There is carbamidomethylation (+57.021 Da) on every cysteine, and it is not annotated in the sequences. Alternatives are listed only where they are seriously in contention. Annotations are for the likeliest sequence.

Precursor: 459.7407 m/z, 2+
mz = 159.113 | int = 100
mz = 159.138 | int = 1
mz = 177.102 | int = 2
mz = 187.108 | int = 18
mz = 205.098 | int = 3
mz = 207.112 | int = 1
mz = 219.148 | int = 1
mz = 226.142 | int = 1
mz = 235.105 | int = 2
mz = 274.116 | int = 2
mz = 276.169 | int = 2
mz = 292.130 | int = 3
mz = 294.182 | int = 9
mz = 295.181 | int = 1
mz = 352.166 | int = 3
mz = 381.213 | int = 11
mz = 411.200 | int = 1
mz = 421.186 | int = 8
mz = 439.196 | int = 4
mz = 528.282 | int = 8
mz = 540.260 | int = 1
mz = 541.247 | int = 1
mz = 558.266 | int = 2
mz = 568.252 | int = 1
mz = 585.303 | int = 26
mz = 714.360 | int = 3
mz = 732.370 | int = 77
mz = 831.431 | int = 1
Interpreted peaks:
a2+ 159.113
FG-CO internal 177.102
b2+ 187.108
FG internal 205.098
FS-CO internal 207.112
FS internal 235.105
GFS-H2O internal 274.116
y2-H2O+ 276.169
GFS internal 292.130
y2+ 294.182
FGF internal 352.166
y3+ 381.213
FGFS internal 439.196
y4+ 528.282
y5+ 585.303
y6-H2O+ 714.360
y6+ 732.370
y7+ 831.431
Match: SVFGFSFK
Confidence in the match: high, 99%
Elemental formula: C46H63N9O11
Theoretical neutral mass: 917.4647 Da
Precursor error: +2.3 ppm
Explained intensity: 93%
Cleavages seen: 6 of 7
Termini: one end was not made by the enzyme
Residues whose order the peaks leave open: F7-K8

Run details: The sample analysed here came from Rattus rattus. Sample conditions: treatment: p70S6 kinase inhibitor. Protease: trypsin. Data were collected with HCD fragmentation on LTQ Orbitrap Elite.